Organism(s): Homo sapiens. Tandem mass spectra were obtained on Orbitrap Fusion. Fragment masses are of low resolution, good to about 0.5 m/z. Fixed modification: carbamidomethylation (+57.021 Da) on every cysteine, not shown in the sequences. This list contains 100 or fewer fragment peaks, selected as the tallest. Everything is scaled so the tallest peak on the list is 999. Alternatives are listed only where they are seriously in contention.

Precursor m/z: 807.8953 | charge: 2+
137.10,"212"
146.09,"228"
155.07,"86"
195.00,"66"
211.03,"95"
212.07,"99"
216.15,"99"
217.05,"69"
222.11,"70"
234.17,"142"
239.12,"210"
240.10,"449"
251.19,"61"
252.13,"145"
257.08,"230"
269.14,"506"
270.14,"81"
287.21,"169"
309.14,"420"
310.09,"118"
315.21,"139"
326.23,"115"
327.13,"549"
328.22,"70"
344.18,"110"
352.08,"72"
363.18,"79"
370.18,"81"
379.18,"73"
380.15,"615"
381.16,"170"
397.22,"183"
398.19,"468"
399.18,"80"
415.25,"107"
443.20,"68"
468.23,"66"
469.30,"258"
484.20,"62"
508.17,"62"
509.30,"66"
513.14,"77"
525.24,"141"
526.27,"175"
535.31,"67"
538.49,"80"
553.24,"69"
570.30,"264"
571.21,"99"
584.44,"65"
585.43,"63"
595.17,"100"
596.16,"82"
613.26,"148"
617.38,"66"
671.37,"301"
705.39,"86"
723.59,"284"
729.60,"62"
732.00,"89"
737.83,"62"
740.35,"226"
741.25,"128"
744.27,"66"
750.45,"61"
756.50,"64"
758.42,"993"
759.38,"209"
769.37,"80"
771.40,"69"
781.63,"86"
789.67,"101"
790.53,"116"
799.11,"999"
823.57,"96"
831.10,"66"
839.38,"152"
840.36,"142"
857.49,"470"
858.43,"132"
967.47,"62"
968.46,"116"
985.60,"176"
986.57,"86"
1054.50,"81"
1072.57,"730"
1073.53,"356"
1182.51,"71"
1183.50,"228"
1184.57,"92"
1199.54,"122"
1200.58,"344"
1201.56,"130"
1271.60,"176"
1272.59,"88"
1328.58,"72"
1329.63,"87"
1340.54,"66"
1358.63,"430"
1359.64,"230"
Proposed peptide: QQSAQSQVSTTAENK[+8.0142]
P(correct): 0.99
Alternative assignments: none
PTMs: a heavy SILAC label on K15; Formula: C57[13C]6H107N19[15N]2O28; Calculated mass: 1613.7736 Da; Cleavages seen: 13 of 14; From protein: RNA cytidine acetyltransferase (NAT10, Q9H0A0); Position in protein: 433-447; Species: Homo sapiens
Assignments: 155.07 y1 +K[+8.0142] | 269.14 y2 +N | 398.19 y3 +E | 469.30 y4 +A | 570.30 y5 +T | 671.37 y6 +T | 758.42 y7 +S | 857.49 y8 +V | 985.60 y9 +Q | 1072.57 y10 +S | 1200.58 y11 +Q | 1271.60 y12 +A | 1358.63 y13 +S | 257.08 b2 +QQ | 344.18 b3 +S | 415.25 b4 +A | 137.10 y1-H2O | 251.19 y2-H2O | 252.13 y2-NH3 | 553.24 y5-NH3 | 967.47 y9-H2O | 968.46 y9-NH3 | 1054.50 y10-H2O | 1182.51 y11-H2O | 239.12 b2-H2O | 240.10 b2-NH3 | 326.23 b3-H2O | 327.13 b3-NH3 | 397.22 b4-H2O | 525.24 b5-H2O | 526.27 b5-NH3 | 613.26 b6-NH3 | 839.38 b8-H2O | 1199.54 b12-H2O | 1328.58 b13-H2O | 1329.63 b13-NH3 | 380.15 y7++ or y3-H2O | 740.35 b7-H2O or y7-H2O | 799.11 parent-H2O++ | 399.18 y3 iso1 | 571.21 y5 iso1 | 759.38 y7 iso1 | 858.43 y8 iso1 | 986.57 y9 iso1 | 1073.53 y10 iso1 | 1201.56 y11 iso1 | 1272.59 y12 iso1 | 1359.64 y13 iso1